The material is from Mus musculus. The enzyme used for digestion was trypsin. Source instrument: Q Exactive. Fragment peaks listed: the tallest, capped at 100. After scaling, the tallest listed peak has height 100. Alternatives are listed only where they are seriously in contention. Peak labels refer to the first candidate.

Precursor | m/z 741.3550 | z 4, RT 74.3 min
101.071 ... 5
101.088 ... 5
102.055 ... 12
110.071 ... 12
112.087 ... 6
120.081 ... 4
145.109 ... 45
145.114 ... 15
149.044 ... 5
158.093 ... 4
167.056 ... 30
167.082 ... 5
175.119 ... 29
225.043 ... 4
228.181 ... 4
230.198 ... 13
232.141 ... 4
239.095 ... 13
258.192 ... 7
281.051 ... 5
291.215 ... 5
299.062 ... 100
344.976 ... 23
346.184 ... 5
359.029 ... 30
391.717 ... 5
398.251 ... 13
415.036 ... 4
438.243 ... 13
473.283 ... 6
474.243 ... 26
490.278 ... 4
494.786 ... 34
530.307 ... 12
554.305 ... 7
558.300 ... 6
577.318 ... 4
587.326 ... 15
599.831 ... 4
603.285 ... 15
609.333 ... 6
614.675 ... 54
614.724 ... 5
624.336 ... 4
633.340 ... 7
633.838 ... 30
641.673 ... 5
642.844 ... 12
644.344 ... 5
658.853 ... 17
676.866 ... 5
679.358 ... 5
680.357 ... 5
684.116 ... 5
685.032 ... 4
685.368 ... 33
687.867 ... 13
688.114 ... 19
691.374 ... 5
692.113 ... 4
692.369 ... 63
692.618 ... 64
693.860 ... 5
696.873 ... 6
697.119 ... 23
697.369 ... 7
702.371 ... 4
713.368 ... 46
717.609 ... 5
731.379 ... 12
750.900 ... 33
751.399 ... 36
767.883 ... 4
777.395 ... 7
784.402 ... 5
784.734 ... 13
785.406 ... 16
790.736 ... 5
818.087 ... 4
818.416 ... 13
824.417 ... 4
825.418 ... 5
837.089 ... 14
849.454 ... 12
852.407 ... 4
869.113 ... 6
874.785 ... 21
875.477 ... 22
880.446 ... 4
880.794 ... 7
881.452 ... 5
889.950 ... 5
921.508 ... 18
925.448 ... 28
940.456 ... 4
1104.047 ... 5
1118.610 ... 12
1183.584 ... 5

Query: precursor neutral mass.
From (m/z − 1.00728) × 4 we get 2961.391 Da.

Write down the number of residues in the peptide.
It has 24 residues.

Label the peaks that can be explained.
b8-H3PO4	713.368
intact tag	145.109
y12++ isotope	751.399
y7++	494.786
y12++	750.900
y1	175.119
b10-H3PO4	925.448
y4	474.243
y6	875.477
y14-H3PO4++	921.508
y10++	658.853
y13-H3PO4++	785.406
b6	587.326
y5	603.285
a1	230.198
b3-H2O	398.251
y6++	438.243
b5	530.307
Imm-E	102.055
b1	258.192
b4	473.283
Imm-R-NH3	112.087
y11-NH3++	693.860
y3	346.184
b7	644.344
Imm-Q	101.071
y1-NH3	158.093
y11++	702.371

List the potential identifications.
[+144.1021]-LGTGGGGS[+79.9663]PDK[+144.1021]S[+79.9663]PSAQELK[+144.1021]EQGNR
Conf.: 95%
Other possibilities: -

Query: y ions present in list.
y1, y3, y4, y5, y6, y7, y10, y11 and y12.